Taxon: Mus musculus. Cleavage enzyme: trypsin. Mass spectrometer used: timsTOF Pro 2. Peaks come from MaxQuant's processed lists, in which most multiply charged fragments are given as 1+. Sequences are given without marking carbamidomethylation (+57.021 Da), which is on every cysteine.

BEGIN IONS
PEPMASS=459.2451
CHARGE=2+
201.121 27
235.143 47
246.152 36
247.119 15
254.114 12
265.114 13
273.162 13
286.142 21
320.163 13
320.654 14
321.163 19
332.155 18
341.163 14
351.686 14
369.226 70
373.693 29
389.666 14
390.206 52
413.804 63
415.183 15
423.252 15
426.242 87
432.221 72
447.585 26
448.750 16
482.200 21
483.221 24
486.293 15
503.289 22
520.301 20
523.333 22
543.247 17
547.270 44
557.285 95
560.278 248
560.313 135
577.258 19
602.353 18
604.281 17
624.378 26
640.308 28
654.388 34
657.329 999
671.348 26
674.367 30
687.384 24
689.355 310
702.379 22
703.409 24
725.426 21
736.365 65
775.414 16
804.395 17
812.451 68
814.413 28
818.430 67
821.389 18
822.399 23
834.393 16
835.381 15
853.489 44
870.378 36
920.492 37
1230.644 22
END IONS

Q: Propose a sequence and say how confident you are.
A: LFPQGEAR
Match probability: 0.98

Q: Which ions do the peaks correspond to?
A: y(2) at 246.152; y(6)-H2O^2 at 320.163; y(6)-NH3^2 at 320.654; y(4) at 432.221; internal PQGEA at 483.221; y(5)-NH3 at 543.247; y(5) at 560.278; y(6)-NH3 at 640.308; y(6) at 657.329; y(7) at 804.395

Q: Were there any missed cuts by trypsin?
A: Zero missed sites.

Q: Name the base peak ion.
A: m/z 657.329: y(6), the last 6 residues (PQGEAR), charge 1+.

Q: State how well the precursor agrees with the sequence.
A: The deviation from the calculated m/z of 459.2456 is -1.1 ppm.

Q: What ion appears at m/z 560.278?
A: m/z 560.278, ion y(5), the last 5 residues (QGEAR), charge 1+.